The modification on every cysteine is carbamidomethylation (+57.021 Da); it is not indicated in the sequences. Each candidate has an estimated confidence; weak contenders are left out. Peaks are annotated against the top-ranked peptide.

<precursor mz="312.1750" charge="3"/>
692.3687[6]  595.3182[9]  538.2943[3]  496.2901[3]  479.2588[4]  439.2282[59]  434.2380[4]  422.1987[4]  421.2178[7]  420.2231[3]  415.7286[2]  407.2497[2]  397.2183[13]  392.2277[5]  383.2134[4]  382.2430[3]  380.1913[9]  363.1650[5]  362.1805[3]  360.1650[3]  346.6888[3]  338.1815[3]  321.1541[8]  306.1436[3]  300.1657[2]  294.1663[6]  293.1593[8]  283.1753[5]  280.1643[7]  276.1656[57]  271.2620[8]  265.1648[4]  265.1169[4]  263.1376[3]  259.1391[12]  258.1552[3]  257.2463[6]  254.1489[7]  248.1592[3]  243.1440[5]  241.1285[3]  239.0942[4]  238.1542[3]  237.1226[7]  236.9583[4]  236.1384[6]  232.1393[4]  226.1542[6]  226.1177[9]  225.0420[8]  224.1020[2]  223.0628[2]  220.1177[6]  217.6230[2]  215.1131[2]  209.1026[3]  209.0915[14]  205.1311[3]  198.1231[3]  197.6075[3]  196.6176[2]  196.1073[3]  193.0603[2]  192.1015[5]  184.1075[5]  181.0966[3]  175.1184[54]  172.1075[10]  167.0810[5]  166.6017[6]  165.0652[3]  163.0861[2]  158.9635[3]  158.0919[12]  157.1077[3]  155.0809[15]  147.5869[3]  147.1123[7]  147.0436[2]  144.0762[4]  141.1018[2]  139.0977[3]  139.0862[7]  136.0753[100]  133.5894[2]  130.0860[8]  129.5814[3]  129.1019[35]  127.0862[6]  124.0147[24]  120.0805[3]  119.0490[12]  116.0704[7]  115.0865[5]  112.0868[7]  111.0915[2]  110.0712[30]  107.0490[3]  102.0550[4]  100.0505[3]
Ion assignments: {"y1 +R": 175.1184, "y2 +T": 276.1656, "y3 +Y": 439.2282, "y3 2+": 220.1177, "y4 +V": 538.2943, "y5 +G": 595.3182, "y6 +P": 692.3687, "y6 2+": 346.6888, "b2 +NK": 243.1440, "b4 +PG": 397.2183, "b5 +V": 496.2901, "y1-H2O": 157.1077, "y1-NH3": 158.0919, "y2-H2O": 258.1552, "y2-NH3": 259.1391, "y2-H2O 2+": 129.5814, "y3-H2O": 421.2178, "y3-NH3": 422.1987, "b2-NH3": 226.1177, "b4-NH3": 380.1913, "b5-NH3": 479.2588, "internal PG-CO": 127.0862, "internal PG": 155.0809, "internal KP": 226.1542, "internal YT-CO": 237.1226, "internal PGV": 254.1489, "internal VY": 263.1376, "internal YT": 265.1169, "internal KPG": 283.1753, "internal KPGV": 382.2430, "imm R-NH3": 112.0868, "imm Y": 136.0753}
Plausible peptides:
#1 NKPGVYTR - 99%
Formula: C41H67N13O12
Intensity explained: 54%
Cleavages seen: 6 of 7
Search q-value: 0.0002

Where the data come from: Sample origin: Rattus norvegicus. Recorded for this sample: method: nanoLC-MS/MS, data-dependent acquisition, label-free. Protein cleavage by trypsin.